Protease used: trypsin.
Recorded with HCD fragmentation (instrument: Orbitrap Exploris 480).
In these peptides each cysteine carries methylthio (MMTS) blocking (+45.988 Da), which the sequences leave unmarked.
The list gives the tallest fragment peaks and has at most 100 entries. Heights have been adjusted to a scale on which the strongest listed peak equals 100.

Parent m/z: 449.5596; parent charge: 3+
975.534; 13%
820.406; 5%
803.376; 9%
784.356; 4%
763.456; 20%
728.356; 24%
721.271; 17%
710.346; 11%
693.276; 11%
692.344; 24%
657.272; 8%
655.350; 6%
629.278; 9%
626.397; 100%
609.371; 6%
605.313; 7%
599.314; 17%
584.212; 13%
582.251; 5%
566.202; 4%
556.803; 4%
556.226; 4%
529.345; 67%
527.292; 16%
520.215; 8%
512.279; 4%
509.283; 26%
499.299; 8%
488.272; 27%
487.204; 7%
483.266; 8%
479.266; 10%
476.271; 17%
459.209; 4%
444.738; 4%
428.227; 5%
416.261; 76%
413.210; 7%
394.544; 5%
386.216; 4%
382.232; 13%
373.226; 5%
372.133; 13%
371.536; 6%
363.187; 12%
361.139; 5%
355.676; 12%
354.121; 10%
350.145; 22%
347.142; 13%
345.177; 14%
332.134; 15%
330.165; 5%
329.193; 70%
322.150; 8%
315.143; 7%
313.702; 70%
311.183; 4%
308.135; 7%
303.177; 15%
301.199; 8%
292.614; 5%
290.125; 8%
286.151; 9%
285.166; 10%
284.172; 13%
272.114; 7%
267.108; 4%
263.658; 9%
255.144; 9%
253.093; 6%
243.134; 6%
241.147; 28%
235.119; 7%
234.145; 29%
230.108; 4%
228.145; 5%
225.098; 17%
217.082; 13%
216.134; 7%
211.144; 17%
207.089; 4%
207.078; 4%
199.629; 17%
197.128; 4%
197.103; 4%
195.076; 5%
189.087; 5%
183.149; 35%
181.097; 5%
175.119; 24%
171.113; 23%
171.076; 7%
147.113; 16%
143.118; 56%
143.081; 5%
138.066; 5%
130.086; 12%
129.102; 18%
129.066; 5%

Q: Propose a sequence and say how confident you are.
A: M[+15.9949]SHPDHPLIQR
Estimated confidence: almost certain, 99%

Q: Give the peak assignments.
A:
- y1, 175.12
- y2, 303.18
- y3, 416.26
- y4, 529.35
- y5, 626.40
- y5++, 313.70
- y6, 763.46
- y6++, 382.23
- y8, 975.53
- y8++, 488.27
- y9++, 556.80
- y9+++, 371.54
- b3, 372.13
- b5, 584.21
- b6, 721.27
- b6++, 361.14
- y2-H2O, 285.17
- y2-NH3, 286.15
- y5-NH3, 609.37
- y8-H2O++, 479.27
- b2-CH4SO, 171.08
- b3-CH4SO, 308.14
- b3-H2O, 354.12
- b5-CH4SO, 520.22
- b5-H2O, 566.20
- b6-CH4SO, 657.27
- a2, 207.08
- a6, 693.28
- p-CH4SO+++, 428.23
- SHP internal, 322.15
- HPD internal, 350.15
- HPDH internal, 487.20
Likely co-fragmented peptide: RATPTQSEIESK (3+), giving y1 147.11, b2 228.15, y2 234.15, b3 329.19, y3 363.19, y4 476.27, b5 527.29, y5 605.31, b6 655.35, y6 692.34, y7 820.41